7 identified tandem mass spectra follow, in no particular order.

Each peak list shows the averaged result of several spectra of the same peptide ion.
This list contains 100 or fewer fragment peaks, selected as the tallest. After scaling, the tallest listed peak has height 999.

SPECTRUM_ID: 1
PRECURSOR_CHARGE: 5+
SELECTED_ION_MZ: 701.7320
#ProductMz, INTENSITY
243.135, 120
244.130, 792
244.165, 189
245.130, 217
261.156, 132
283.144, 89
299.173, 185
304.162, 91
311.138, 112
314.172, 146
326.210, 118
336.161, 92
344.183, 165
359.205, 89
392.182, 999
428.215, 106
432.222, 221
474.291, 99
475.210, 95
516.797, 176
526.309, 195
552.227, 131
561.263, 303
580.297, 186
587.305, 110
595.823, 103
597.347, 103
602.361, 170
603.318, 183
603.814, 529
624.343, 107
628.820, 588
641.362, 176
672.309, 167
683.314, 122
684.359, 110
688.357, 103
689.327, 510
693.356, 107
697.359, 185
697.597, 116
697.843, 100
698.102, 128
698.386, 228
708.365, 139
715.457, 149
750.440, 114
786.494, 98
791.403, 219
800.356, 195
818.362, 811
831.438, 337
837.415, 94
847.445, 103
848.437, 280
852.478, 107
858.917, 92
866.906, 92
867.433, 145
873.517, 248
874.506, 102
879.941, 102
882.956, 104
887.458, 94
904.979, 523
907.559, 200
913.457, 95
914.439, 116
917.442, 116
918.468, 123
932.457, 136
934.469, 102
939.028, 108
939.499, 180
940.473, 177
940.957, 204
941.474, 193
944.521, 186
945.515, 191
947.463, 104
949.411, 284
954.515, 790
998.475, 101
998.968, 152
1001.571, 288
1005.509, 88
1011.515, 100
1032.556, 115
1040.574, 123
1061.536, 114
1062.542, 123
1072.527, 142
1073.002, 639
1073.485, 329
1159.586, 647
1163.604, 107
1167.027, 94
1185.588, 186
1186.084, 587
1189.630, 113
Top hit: ILFYTGVNHKIGEVHDGAATMDWMEQEQER - 0.90
Matched intensity: 18% | Species: Escherichia coli
Labelled peaks: 304.162 [y(2) +ER] | 432.222 [y(3) +Q] | 561.263 [y(4) +E] | 689.327 [y(5) +Q] | 818.362 [y(6) +E] | 949.411 [y(7) +M] | 475.210 [y(7)++] | 587.305 [b(10)++] | 940.957 [b(17)++] | 1062.542 [b(20)++ +AAT] | 1185.588 [b(22)++ +MD] | 672.309 [y(5)-NH3] | 336.161 [y(5)-H2O++] | 800.356 [y(6)-H2O] | 932.457 [b(17)-NH3++] | 941.474 [b(17)++ isotope]

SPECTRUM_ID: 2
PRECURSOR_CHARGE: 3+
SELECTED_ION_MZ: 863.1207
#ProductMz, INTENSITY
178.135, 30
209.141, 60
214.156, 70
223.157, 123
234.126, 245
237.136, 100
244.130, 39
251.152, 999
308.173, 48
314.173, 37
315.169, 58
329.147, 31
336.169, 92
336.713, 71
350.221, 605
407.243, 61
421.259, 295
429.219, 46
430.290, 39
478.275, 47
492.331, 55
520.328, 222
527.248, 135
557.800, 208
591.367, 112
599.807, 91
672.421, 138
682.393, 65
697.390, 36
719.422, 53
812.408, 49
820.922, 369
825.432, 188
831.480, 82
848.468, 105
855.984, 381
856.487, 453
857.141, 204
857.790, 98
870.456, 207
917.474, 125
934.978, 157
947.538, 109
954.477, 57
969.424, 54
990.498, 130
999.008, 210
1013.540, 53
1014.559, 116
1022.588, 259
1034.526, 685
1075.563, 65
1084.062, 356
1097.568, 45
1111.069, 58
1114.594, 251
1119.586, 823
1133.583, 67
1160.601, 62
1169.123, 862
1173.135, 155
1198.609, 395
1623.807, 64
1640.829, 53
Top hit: IHVAVAQEVPGTGVDTPEDLERVR - 0.99
Matched intensity: 75% | Species: Escherichia coli
Labelled peaks: 430.290 [y(3) +RVR] | 672.421 [y(5) +LE] | 336.713 [y(5)++] | 1013.540 [y(8) +PED] | 1114.594 [y(9) +T] | 557.800 [y(9)++] | 1640.829 [y(15)] | 820.922 [y(15)++] | 870.456 [y(16)++ +V] | 934.978 [y(17)++ +E] | 999.008 [y(18)++ +Q] | 1034.526 [y(19)++ +A] | 1084.062 [y(20)++ +V] | 1119.586 [y(21)++ +A] | 1169.123 [y(22)++ +V] | 825.432 [y(23)+++ +H] | 251.152 [b(2) +IH] | 350.221 [b(3) +V] | 421.259 [b(4) +A] | 520.328 [b(5) +V] | 591.367 [b(6) +A] | 719.422 [b(7) +Q] | 848.468 [b(8) +E] | 947.538 [b(9) +V] | 1097.568 [y(9)-NH3] | 1623.807 [y(15)-NH3] | 812.408 [y(15)-NH3++] | 990.498 [y(18)-NH3++] | 1111.069 [y(21)-NH3++] | 1160.601 [y(22)-NH3++] | 1198.609 [b(23)-NH3++] | 223.157 [a(2)] | 492.331 [a(5)] | 209.141 [int HV-CO] | 237.136 [int HV] | 308.173 [int HVA] | 315.169 [int GTGV] | 329.147 [int AQE] | 407.243 [int HVAV] | 527.248 [int PGTGVD]

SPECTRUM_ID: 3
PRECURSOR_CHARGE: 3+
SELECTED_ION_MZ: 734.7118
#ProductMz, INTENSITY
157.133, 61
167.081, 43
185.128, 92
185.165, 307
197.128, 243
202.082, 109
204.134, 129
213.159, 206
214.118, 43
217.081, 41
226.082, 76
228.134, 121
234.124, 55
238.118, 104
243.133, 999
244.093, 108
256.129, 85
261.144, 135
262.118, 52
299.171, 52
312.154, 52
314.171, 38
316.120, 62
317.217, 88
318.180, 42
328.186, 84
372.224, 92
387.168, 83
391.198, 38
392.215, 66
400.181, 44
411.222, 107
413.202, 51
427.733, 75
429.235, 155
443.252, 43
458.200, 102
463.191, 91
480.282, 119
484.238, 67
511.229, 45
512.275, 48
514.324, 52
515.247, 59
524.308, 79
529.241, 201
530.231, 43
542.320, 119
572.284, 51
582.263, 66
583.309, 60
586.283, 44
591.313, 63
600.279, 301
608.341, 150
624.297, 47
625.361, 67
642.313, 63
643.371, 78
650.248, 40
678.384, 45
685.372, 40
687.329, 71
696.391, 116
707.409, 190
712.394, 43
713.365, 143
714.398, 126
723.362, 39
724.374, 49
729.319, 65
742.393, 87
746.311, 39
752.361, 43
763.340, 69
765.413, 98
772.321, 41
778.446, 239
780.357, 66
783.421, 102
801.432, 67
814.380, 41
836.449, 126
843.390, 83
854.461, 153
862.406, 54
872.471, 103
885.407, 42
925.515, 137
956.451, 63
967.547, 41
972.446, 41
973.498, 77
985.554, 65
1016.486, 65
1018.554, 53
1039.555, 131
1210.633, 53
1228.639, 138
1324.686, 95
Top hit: IVDTLTASALN[Deamidated]EPSAMAAALEL - 0.99
Matched intensity: 41% | Species: Escherichia coli
Labelled peaks: 261.144 [y(2) +EL] | 973.498 [y(10)] | 213.159 [b(2) +IV] | 328.186 [b(3) +D] | 429.235 [b(4) +T] | 542.320 [b(5) +L] | 643.371 [b(6) +T] | 714.398 [b(7) +A] | 801.432 [b(8) +S] | 872.471 [b(9) +A] | 985.554 [b(10) +L] | 243.133 [y(2)-H2O] | 411.222 [b(4)-H2O] | 524.308 [b(5)-H2O] | 625.361 [b(6)-H2O] | 696.391 [b(7)-H2O] | 783.421 [b(8)-H2O] | 854.461 [b(9)-H2O] | 967.547 [b(10)-H2O] | 185.165 [a(2)] | 514.324 [a(5)] | 214.118 [int AAA] | 238.118 [int PSA-H2O] | 256.129 [int PSA] | 314.171 [int ALE] | 387.168 [int PSAM] | 458.200 [int PSAMA] | 529.241 [int PSAMAA]

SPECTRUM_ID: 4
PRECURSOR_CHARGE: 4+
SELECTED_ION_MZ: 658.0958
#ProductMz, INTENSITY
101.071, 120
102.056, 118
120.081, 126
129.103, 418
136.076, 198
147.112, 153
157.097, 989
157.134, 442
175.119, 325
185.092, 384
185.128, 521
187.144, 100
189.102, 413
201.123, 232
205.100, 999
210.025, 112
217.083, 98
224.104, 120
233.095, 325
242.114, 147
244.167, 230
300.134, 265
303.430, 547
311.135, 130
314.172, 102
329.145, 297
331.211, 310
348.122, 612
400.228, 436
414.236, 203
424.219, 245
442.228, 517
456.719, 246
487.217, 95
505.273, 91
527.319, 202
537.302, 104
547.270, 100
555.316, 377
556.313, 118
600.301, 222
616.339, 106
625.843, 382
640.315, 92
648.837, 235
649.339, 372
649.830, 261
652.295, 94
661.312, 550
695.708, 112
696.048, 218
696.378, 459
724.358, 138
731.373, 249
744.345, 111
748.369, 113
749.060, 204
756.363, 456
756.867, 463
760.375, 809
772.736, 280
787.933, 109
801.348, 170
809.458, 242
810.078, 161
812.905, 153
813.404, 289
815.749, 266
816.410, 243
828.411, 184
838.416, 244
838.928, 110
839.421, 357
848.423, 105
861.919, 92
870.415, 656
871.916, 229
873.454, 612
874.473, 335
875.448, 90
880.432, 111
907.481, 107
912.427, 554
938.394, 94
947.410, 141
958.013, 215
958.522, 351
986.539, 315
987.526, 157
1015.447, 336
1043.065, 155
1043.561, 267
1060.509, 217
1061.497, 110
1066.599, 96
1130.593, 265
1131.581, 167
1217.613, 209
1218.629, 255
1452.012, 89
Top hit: IAEAC[Carbamidomethyl]GITGIRVEKASEIDEALQR - 0.99
Matched intensity: 22%
Labelled peaks: 175.119 [y(1) +R] | 616.339 [y(5)] | 731.373 [y(6) +D] | 1060.509 [y(9) +SEI] | 1131.581 [y(10) +A] | 907.481 [y(16)++] | 958.013 [y(17)++ +T] | 1043.065 [y(19)++ +GI] | 695.708 [y(19)+++] | 749.060 [y(20)+++ +C[Carbamidomethyl]] | 772.736 [y(21)+++ +A] | 815.749 [y(22)+++ +E] | 839.421 [y(23)+++ +A] | 185.128 [b(2) +IA] | 314.172 [b(3) +E] | 816.410 [b(8)] | 157.134 [a(2)] | 101.071 [imm(Q)] | 102.056 [imm(E)] | 696.048 [y(19)+++ isotope] | 696.378 [y(19)+++ 2nd isotope] | 958.522 [y(17)++ isotope] | 1043.561 [y(19)++ isotope] | 1061.497 [y(9) isotope]

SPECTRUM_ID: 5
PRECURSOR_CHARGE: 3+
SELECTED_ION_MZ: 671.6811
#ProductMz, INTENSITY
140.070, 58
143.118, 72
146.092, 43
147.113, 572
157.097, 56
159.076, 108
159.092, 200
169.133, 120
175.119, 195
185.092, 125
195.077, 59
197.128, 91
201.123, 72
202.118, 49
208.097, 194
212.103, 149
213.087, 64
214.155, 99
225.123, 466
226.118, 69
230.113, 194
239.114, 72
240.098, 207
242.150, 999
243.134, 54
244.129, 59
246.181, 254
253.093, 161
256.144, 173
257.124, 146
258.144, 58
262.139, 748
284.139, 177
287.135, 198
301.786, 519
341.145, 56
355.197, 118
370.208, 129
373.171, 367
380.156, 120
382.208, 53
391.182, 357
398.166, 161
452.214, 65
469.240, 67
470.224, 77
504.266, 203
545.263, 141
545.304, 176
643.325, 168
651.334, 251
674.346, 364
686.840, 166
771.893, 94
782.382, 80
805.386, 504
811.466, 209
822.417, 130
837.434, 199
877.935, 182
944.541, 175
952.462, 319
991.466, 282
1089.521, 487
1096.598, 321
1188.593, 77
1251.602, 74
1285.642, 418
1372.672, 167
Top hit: IQQTGLSPVHDSVFIEDK - 0.99
Matched intensity: 62% | Species: Escherichia coli
Labelled peaks: 147.113 [y(1) +K] | 262.139 [y(2) +D] | 391.182 [y(3) +E] | 504.266 [y(4) +I] | 651.334 [y(5) +F] | 837.434 [y(7) +SV] | 952.462 [y(8) +D] | 1089.521 [y(9) +H] | 545.263 [y(9)++] | 1188.593 [y(10) +V] | 1285.642 [y(11) +P] | 643.325 [y(11)++] | 1372.672 [y(12) +S] | 686.840 [y(12)++] | 771.893 [y(14)++ +GL] | 822.417 [y(15)++ +T] | 242.150 [b(2) +IQ] | 370.208 [b(3) +Q] | 244.129 [y(2)-H2O] | 373.171 [y(3)-H2O] | 877.935 [y(16)-NH3++] | 225.123 [b(2)-NH3] | 214.155 [a(2)] | 157.097 [int SP-CO] | 159.076 [int TG] | 169.133 [int PV-CO] | 185.092 [int SP] | 197.128 [int PV] | 201.123 [int LS] | 202.118 [int QT-CO] | 212.103 [int QT-H2O] | 230.113 [int QT] | 243.134 [int IE] | 253.093 [int HD] | 257.124 [int QQ] | 258.144 [int GLS] | 287.135 [int QTG] | 355.197 [int GLSP]

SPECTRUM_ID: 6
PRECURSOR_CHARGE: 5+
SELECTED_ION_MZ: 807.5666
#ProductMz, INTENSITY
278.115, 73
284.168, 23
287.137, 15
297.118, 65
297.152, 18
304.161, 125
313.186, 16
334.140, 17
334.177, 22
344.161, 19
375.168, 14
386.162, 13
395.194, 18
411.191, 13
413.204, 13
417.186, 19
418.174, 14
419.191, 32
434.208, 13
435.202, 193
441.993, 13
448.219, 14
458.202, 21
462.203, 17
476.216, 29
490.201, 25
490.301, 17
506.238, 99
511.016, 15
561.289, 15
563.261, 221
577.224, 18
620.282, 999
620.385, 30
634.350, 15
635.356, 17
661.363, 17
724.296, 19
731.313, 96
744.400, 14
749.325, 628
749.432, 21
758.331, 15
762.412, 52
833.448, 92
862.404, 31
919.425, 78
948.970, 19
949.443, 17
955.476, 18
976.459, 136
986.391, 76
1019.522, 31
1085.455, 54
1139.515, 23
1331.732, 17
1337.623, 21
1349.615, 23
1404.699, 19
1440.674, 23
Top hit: KDDSFFDVYTEC[Carbamidomethyl]RTLC[Carbamidomethyl]VVQEGFPTYGGLEGGAMER - 0.90
Matched intensity: 75% | Species: Escherichia coli
Labelled peaks: 304.161 [y(2) +ER] | 435.202 [y(3) +M] | 506.238 [y(4) +A] | 563.261 [y(5) +G] | 620.282 [y(6) +G] | 749.325 [y(7) +E] | 375.168 [y(7)++] | 862.404 [y(8) +L] | 919.425 [y(9) +G] | 976.459 [y(10) +G] | 1139.515 [y(11) +Y] | 1337.623 [y(13) +PT] | 949.443 [y(18)++] | 287.137 [y(2)-NH3] | 417.186 [y(3)-H2O] | 418.174 [y(3)-NH3] | 731.313 [y(7)-H2O] | 278.115 [int YGG] | 334.140 [int EGF] | 419.191 [int PTYG] | 462.203 [int QEGF] | 476.216 [int PTYGG]

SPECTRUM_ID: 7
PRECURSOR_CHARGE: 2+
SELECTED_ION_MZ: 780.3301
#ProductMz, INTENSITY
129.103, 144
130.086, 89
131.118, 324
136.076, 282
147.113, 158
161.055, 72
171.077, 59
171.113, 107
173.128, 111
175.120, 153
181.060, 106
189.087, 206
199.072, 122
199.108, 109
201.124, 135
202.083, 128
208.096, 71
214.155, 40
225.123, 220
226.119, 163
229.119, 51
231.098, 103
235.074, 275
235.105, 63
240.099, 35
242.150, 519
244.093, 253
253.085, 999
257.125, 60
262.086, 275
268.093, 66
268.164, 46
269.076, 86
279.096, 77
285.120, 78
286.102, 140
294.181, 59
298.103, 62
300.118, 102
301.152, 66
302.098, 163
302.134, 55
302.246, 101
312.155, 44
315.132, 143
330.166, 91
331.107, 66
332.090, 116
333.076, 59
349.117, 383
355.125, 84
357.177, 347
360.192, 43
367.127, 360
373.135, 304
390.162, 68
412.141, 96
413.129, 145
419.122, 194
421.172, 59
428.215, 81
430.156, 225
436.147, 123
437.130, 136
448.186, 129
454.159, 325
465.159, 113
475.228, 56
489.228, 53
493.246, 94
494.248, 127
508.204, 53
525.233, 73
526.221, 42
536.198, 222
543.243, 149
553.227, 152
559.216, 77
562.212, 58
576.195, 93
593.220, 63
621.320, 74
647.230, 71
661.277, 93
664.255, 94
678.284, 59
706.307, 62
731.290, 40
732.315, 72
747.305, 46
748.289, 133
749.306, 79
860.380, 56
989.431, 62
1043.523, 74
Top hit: IQDADYATEVSNM[Oxidation]S - 0.99
Matched intensity: 51% | Species: Escherichia coli
Labelled peaks: 253.085 [y(2) +M[Oxidation]S] | 367.127 [y(3) +N] | 454.159 [y(4) +S] | 553.227 [y(5) +V] | 242.150 [b(2) +IQ] | 357.177 [b(3) +D] | 428.215 [b(4) +A] | 543.243 [b(5) +D] | 706.307 [b(6) +Y] | 189.087 [y(2)-CH4SO] | 235.074 [y(2)-H2O] | 349.117 [y(3)-H2O] | 390.162 [y(4)-CH4SO] | 436.147 [y(4)-H2O] | 437.130 [y(4)-NH3] | 489.228 [y(5)-CH4SO] | 536.198 [y(5)-NH3] | 664.255 [y(6)-H2O] | 225.123 [b(2)-NH3] | 525.233 [b(5)-H2O] | 526.221 [b(5)-NH3] | 860.380 [b(8)-H2O] | 989.431 [b(9)-H2O] | 214.155 [a(2)] | 301.152 [int VSN] | 302.098 [int DAD] | 302.134 [int ATE] | 312.155 [int TEV-H2O] | 315.132 [int QDA] | 330.166 [int TEV] | 421.172 [int ADYA] | 430.156 [int QDAD] | 448.186 [int VSNM[Oxidation]] | 465.159 [int DADY] | 136.076 [imm(Y)]

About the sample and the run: Species of origin: Escherichia coli. Fragmentation method: HCD.